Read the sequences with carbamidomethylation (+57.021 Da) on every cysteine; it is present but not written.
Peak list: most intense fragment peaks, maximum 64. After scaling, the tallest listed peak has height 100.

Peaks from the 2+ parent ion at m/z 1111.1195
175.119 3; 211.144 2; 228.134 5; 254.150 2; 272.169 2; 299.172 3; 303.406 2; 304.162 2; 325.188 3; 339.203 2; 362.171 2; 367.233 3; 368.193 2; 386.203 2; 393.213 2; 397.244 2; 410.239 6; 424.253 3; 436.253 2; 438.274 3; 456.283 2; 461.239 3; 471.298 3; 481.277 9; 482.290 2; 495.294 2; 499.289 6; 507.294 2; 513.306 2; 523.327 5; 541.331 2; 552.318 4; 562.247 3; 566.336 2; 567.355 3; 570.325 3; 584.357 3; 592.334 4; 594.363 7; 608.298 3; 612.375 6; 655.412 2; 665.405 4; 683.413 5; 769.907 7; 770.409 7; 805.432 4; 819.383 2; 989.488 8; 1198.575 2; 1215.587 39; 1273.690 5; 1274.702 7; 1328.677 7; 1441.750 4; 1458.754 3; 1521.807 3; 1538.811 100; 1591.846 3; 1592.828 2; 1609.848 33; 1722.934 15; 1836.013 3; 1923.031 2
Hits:
- GVAASLLAPLLPEGIKEEEER (0.90)
Calculated mass: 2220.2002 Da; Mass error: +10.9 ppm; Intensity explained: 76%; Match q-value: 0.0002
Fragment assignments:
1538.811 y13
1215.587 y10
1609.848 y14
1722.934 y15
481.277 b6-H2O
989.488 y8
770.409 y13 2+ iso1
1328.677 y11
594.363 b7-H2O
769.907 y13 2+
499.289 b6
612.375 b7
228.134 b3
683.413 b8
665.405 b8-H2O
805.432 y14 2+
1441.750 y12
175.119 y1
299.172 b4
562.247 y4
1591.846 y14-H2O
1836.013 y16
608.298 y10 2+
1923.031 y17
211.144 internal-PL
819.383 y6
1592.828 y14-NH3
655.412 a8
386.203 b5
368.193 b5-H2O
304.162 y2
1198.575 y10-NH3

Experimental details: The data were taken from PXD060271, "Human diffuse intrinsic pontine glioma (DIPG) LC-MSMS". Sampled organism(s): Homo sapiens. Recorded for this sample: material: cells; extract: anti-Flag immunoprecipitation. For digestion, trypsin was used. Instrument: Q Exactive HF (fragmentation by HCD).